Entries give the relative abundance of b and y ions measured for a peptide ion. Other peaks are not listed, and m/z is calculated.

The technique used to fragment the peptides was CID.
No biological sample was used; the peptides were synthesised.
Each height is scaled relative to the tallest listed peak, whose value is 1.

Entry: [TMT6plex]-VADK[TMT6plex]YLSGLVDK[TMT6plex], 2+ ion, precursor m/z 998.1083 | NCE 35
329.239,0.06 [b1]
376.276,0.57 [y1]
400.276,0.04 [b2]
491.303,0.12 [y2]
515.303,0.25 [b3]
574.858,0.02 [b6++]
590.371,0.11 [y3]
618.374,0.02 [b7++]
646.884,0.02 [b8++]
703.455,0.09 [y4]
740.961,1.00 [y9++]
752.961,0.05 [b10++]
760.477,0.14 [y5]
798.474,0.07 [y10++]
810.474,0.38 [b11++]
833.993,0.18 [y11++]
847.509,0.22 [y6]
872.561,0.11 [b4]
960.593,0.16 [y7]
1035.624,0.13 [b5]
1123.656,0.13 [y8]
1148.708,0.21 [b6]
1235.740,0.12 [b7]
1292.761,0.05 [b8]
1405.846,0.11 [b9]
1480.914,0.33 [y9]
1504.914,0.17 [b10]
1595.941,0.07 [y10]
1619.941,0.82 [b11]
1666.978,0.11 [y11]

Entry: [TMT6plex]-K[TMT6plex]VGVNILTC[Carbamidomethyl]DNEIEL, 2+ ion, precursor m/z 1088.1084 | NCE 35
587.428,0.08 [b1]
591.902,0.06 [b7++]
617.314,0.03 [y5]
642.426,0.05 [b8++]
686.497,0.04 [b2]
722.442,0.03 [b9++]
732.341,0.01 [y6]
743.518,0.04 [b3]
779.955,0.45 [b10++]
836.976,0.18 [b11++]
842.586,0.07 [b4]
892.372,0.11 [y7]
901.498,1.00 [b12++]
956.629,0.33 [b5]
958.040,0.61 [b13++]
993.419,0.02 [y8]
1022.561,0.83 [b14++]
1069.713,0.16 [b6]
1182.797,0.20 [b7]
1283.845,0.10 [b8]
1443.876,0.02 [b9]
1558.903,0.04 [b10]
1801.988,0.01 [b12]

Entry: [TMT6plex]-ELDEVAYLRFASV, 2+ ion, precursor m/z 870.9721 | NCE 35
359.213,0.21 [b1]
472.297,0.12 [b2]
579.325,0.10 [y5]
587.324,1.00 [b3]
635.327,0.01 [y11++]
659.864,0.36 [b9++]
691.869,0.03 [y12++]
692.409,0.08 [y6]
716.366,0.40 [b4]
733.398,0.14 [b10++]
768.917,0.18 [b11++]
812.433,0.32 [b12++]
815.435,0.34 [b5]
855.472,0.11 [y7]
886.472,0.33 [b6]
926.509,0.25 [y8]
1025.578,0.25 [y9]
1049.535,0.22 [b7]
1154.620,0.79 [y10]
1162.619,0.10 [b8]
1269.647,0.15 [y11]
1382.731,0.15 [y12]

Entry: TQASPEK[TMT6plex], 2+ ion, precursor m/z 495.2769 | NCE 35
230.114,0.46 [b2]
301.151,0.29 [b3]
345.205,0.03 [y4++]
376.276,0.11 [y1]
380.724,0.01 [y5++]
388.183,0.62 [b4]
444.753,0.02 [y6++]
485.235,0.05 [b5]
505.318,0.04 [y2]
602.371,1.00 [y3]
614.278,0.04 [b6]
689.403,0.24 [y4]
760.440,0.27 [y5]

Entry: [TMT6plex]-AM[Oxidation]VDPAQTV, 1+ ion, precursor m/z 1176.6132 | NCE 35
448.243,0.04 [b2]
515.282,0.04 [y5]
547.311,0.06 [b3]
662.338,1.00 [b4]
759.391,0.02 [b5]
830.428,0.11 [b6]
958.487,0.27 [b7]
1059.534,0.18 [b8]

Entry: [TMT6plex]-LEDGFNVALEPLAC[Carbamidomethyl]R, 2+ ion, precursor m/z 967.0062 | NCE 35
343.254,0.12 [b1]
406.187,0.02 [y3]
472.297,0.14 [b2]
514.781,0.01 [y9++]
519.271,0.01 [y4]
571.803,0.02 [y10++]
587.324,0.83 [b3]
616.324,0.70 [y5]
644.345,0.13 [b4]
645.337,0.05 [y11++]
745.366,0.19 [y6]
791.414,0.19 [b5]
858.450,0.21 [y7]
905.457,0.21 [b6]
929.487,0.29 [y8]
1004.525,0.24 [b7]
1028.556,0.10 [y9]
1075.562,0.23 [b8]
1142.599,0.14 [y10]
1188.646,0.22 [b9]
1289.667,0.10 [y11]
1317.689,0.64 [b10]
1346.688,1.00 [y12]
1414.742,0.01 [b11]
1461.715,0.19 [y13]
1527.826,0.04 [b12]
1590.758,0.19 [y14]
1598.863,0.03 [b13]
1758.893,0.04 [b14]

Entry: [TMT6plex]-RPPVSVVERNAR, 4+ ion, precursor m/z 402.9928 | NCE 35
175.119,0.12 [y1]
193.639,0.04 [b1++]
242.166,0.02 [b2++]
246.156,0.05 [y2]
248.809,0.04 [y6+++]
258.654,0.31 [y4++]
281.831,0.07 [y7+++]
290.692,0.03 [b3++]
310.842,0.03 [y8+++]
323.175,0.03 [y5++]
343.865,0.12 [y9+++]
360.199,0.17 [y3]
372.709,0.10 [y6++]
376.216,0.20 [y10+++]
383.742,0.30 [b5++]
386.271,0.48 [b1]
408.567,0.08 [y11+++]
417.257,0.15 [b9+++]
422.243,0.20 [y7++]
433.276,0.53 [b6++]
455.272,0.46 [b10+++]
465.759,1.00 [y8++]
478.951,0.15 [b11+++]
483.324,0.36 [b2]
515.294,0.13 [y9++]
516.300,0.04 [y4]
547.332,0.39 [b8++]
563.820,0.19 [y10++]
612.346,0.12 [y11++]
625.383,0.01 [b9++]
717.923,0.02 [b11++]
766.477,0.01 [b5]

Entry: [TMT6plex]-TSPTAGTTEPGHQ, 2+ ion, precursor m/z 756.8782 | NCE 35
284.135,0.07 [y2]
331.218,0.02 [b1]
341.157,0.01 [y3]
418.250,0.04 [b2]
438.210,0.40 [y4]
567.252,0.01 [y5]
616.350,0.03 [b4]
668.300,0.02 [y6]
683.844,0.56 [b12++]
687.387,0.06 [b5]
744.409,0.02 [b6]
826.369,0.02 [y8]
845.457,0.07 [b7]
897.406,0.01 [y9]
946.504,0.09 [b8]
1075.547,1.00 [b9]
1095.506,0.03 [y11]
1172.600,0.01 [b10]
1182.539,0.02 [y12]
1229.621,0.12 [b11]

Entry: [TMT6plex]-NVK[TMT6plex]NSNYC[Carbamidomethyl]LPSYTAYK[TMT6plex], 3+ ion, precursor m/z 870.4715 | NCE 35
344.213,0.02 [b1]
376.276,0.10 [y1]
400.773,0.02 [b3++]
443.282,0.02 [b2]
457.795,0.02 [b4++]
501.311,0.01 [b5++]
529.790,0.06 [y7++]
539.339,0.15 [y2]
558.332,0.14 [b6++]
586.332,0.02 [y8++]
610.376,0.14 [y3]
639.864,0.16 [b7++]
666.347,0.01 [y9++]
711.424,0.27 [y4]
719.879,0.94 [b8++]
776.421,1.00 [b9++]
800.539,0.02 [b3]
824.948,0.05 [b10++]
848.416,0.02 [y12++]
874.487,0.02 [y5]
914.582,0.01 [b4]
949.995,0.06 [b12++]
961.519,0.09 [y6]
1000.519,0.06 [b13++]
1001.614,0.04 [b5]
1036.038,0.09 [b14++]
1058.572,0.86 [y7]
1084.067,0.04 [y14++]
1115.657,0.03 [b6]
1117.569,0.07 [b15++]
1133.601,0.03 [y15++]
1171.656,0.07 [y8]
1278.721,0.02 [b7]
1331.687,0.04 [y9]
1438.751,0.03 [b8]
1494.750,0.01 [y10]
1551.835,0.07 [b9]

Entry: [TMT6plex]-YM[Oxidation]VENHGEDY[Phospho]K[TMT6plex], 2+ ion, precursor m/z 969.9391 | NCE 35
376.276,0.12 [y1]
393.234,0.14 [b1]
510.245,0.02 [b6++]
529.231,0.01 [y6++]
538.755,0.02 [b7++]
540.269,0.15 [b2]
586.253,0.02 [y7++]
603.277,0.02 [b8++]
619.305,1.00 [y2]
639.337,0.10 [b3]
650.774,0.03 [y8++]
660.790,0.02 [b9++]
700.308,0.03 [y9++]
734.332,0.25 [y3]
768.380,0.33 [b4]
773.826,0.09 [y10++]
782.305,0.04 [b10++]
863.375,0.29 [y4]
882.423,0.29 [b5]
1019.482,0.22 [b6]
1057.455,0.25 [y6]
1076.503,0.05 [b7]
1171.498,0.29 [y7]
1205.546,0.18 [b8]
1300.541,0.06 [y8]
1320.573,0.60 [b9]
1399.609,0.10 [y9]
1546.645,0.03 [y10]
1563.602,0.03 [b10]

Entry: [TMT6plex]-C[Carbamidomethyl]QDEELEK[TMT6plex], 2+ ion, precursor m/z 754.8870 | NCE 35
376.276,0.39 [y1]
390.201,0.12 [b1]
496.261,0.01 [y6++]
505.318,0.13 [y2]
518.259,0.09 [b2]
560.290,0.02 [y7++]
618.402,0.25 [y3]
633.286,1.00 [b3]
747.445,0.17 [y4]
762.329,0.06 [b4]
876.488,0.76 [y5]
891.372,0.27 [b5]
991.515,0.12 [y6]
1004.456,0.13 [b6]
1119.573,0.11 [y7]
1133.498,0.43 [b7]

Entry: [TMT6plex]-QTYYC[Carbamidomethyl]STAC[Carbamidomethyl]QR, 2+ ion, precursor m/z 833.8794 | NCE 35
303.178,0.04 [y2]
358.229,0.49 [b1]
441.681,0.05 [y7++]
459.276,0.31 [b2]
463.208,0.06 [y3]
523.213,0.02 [y8++]
534.245,0.13 [y4]
604.745,0.12 [y9++]
622.340,0.41 [b3]
635.293,0.13 [y5]
722.325,0.27 [y6]
785.403,0.51 [b4]
882.356,0.42 [y7]
945.434,0.30 [b5]
1032.466,0.14 [b6]
1045.419,0.56 [y8]
1133.513,0.23 [b7]
1204.551,0.28 [b8]
1208.482,0.50 [y9]
1309.530,1.00 [y10]
1364.581,0.13 [b9]
1492.640,0.21 [b10]

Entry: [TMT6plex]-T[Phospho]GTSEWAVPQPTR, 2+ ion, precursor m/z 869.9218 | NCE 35
373.219,0.09 [y3]
411.184,0.12 [b1]
501.278,0.02 [y4]
569.253,0.01 [b3]
598.331,1.00 [y5]
656.285,0.02 [b4]
697.399,0.22 [y6]
768.436,0.16 [y7]
785.328,0.11 [b5]
954.516,0.27 [y8]
971.407,0.06 [b6]
1042.444,0.17 [b7]
1083.558,0.07 [y9]
1141.513,0.53 [b8]
1170.590,0.10 [y10]
1271.638,0.03 [y11]
1328.659,0.30 [y12]
1366.624,0.05 [b10]
1564.725,0.02 [b12]